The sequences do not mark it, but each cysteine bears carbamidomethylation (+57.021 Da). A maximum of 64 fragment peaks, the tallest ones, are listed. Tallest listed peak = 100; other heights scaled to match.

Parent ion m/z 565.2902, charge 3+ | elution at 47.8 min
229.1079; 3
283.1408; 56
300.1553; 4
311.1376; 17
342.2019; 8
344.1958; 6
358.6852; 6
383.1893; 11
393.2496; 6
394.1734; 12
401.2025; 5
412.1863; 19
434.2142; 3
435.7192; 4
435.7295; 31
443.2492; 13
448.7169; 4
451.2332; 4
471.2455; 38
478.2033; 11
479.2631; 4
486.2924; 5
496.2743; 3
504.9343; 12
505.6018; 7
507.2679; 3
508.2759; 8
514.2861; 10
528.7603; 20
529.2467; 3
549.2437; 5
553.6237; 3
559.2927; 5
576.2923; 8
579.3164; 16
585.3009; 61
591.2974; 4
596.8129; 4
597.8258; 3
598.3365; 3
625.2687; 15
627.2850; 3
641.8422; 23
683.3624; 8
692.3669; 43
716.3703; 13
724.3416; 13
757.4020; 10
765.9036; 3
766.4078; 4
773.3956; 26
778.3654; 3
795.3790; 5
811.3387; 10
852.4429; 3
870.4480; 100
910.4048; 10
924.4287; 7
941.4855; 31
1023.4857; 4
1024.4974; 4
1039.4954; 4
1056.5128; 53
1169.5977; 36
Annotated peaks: y3 (393.2496); y4 (508.2759); y5 (579.3164); y6 (716.3703); y6^2+ (358.6852); y7 (773.3956); y8 (870.4480); y8^2+ (435.7295); y9 (941.4855); y9^2+ (471.2455); y10 (1056.5128); y10^2+ (528.7603); y11 (1169.5977); y11^2+ (585.3009); y12^2+ (641.8422); y13^2+ (692.3669); y14^2+ (765.9036); b2 (311.1376); b3 (412.1863); y8-H2O (852.4429); y10-NH3 (1039.4954); y11-H2O^2+ (576.2923); y13-H2O^2+ (683.3624); b3-H2O (394.1734); a2 (283.1408); p-H2O^3+ (559.2927); IDA internal (300.1553); IID internal (342.2019); TIID internal (443.2492); PGHAD internal (478.2033); PGHADF internal (625.2687); y14^2+ isotope (766.4078)
Peptide: YFTIIDAPGHADFVK, secure, 99%
Modified residues: none | Chemical formula: C81H116N18O22 | Precursor error: -1.4 ppm | Share of listed intensity explained: 80% | Cleavages seen: 12 of 14 | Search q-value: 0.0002 | Protein: Elongation factor 1-alpha (tuf, A0ABY6HQ50) | Organism: Candidatus Lokiarchaeum | Precursor neutral mass: 1692.849 Da | Order not fixed by the main ion series: F13-K15

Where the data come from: Source organism: Candidatus Lokiarchaeum ossiferum. Experimental condition: material: formaldehyde-crosslinked cell lysate; treatment: anti-Lokiactin antibody pull-down; extract: immunoprecipitation, on-bead digest. Digest: trypsin. Spectrometer: timsTOF HT.